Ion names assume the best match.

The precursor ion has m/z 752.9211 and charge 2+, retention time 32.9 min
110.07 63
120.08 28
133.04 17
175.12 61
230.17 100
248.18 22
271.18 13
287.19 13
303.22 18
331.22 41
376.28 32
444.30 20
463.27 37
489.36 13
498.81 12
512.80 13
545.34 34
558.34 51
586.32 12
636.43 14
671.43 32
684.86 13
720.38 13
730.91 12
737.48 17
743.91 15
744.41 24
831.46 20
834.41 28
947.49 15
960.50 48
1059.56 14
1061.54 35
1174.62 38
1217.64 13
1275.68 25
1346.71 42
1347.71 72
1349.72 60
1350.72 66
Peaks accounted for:
- 175.12: y1
- 545.34: y5
- 834.41: y7
- 947.49: y8
- 1061.54: y9
- 1174.62: y10
- 331.22: b1
- 444.30: b2
- 558.34: b3
- 671.43: b4
- 831.46: b5
- 960.50: b6
- 1059.56: b7
- 1217.64: b9
- 271.18: y2-17
- 303.22: a1
- 743.91: prec-18^2+
- 744.41: prec-17^2+
- 133.04: immonium C(cam)
- 230.17: intact tag
Proposed peptide: [+229.1629]-TLNIC[+57.0215]EVGTIR (prob. 0.99)
Molecular formula: C61[13C]4H114N17[15N]O20S
Theoretical neutral mass: 1503.8282 Da
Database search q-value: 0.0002
From protein: Complement component C6 (C6, P13671)
Residues: 908-918

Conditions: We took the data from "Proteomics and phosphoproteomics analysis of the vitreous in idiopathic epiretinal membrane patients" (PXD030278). The biological source of the sample is Homo sapiens. Conditions of this sample: material: vitreous humor. Peptides were produced with trypsin as the protease. The mass spectrometer used was Orbitrap Exploris 480, with HCD as the fragmentation method.